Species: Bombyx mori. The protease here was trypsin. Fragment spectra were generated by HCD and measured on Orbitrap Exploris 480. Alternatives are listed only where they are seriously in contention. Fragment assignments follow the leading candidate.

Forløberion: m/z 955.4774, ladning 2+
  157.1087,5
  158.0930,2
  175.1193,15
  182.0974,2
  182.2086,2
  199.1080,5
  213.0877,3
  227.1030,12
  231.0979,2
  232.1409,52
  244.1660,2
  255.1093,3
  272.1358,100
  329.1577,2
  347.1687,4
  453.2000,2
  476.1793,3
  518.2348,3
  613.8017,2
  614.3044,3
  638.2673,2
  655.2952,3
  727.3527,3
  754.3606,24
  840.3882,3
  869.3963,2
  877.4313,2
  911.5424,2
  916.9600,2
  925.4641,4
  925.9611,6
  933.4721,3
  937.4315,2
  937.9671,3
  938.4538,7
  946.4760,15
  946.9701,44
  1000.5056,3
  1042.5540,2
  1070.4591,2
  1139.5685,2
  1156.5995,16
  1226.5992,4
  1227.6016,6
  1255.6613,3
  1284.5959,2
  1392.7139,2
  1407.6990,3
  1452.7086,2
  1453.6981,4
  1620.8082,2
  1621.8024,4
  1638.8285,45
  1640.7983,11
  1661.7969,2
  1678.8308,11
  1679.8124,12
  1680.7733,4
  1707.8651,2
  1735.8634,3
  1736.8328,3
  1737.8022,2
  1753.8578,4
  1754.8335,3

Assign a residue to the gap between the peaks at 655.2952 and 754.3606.
That is a gap of 99.0654, so it matches valine (V) (residue mass 99.0684).

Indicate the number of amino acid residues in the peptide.
18 residues long.

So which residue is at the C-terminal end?
That is arginine (R).

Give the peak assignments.
157.11 y1-H2O+, 158.09 y1-NH3+, 175.12 y1+, 232.14 y2+, 255.11 b2-NH3+, 272.14 b2+, 329.16 b3+, 347.17 y3+, 518.23 y5+, 638.27 y6-NH3+, 655.30 y6+, 754.36 y7+, 869.40 y8+, 877.43 y17++, 946.48 parent-H2O++, 946.97 parent-NH3++, 1070.46 y10+, 1139.57 b11-NH3+, 1156.60 b11+, 1255.66 b12+, 1284.60 y12+, 1392.71 b13+, 1620.81 y16-H2O+, 1621.80 y16-NH3+, 1638.83 y16+, 1661.80 b16-NH3+, 1678.83 b16+, 1735.86 b17+, 1736.83 y17-NH3+, 1753.86 y17+

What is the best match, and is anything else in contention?
RDGLALTLSNDVHGNDGR, 99%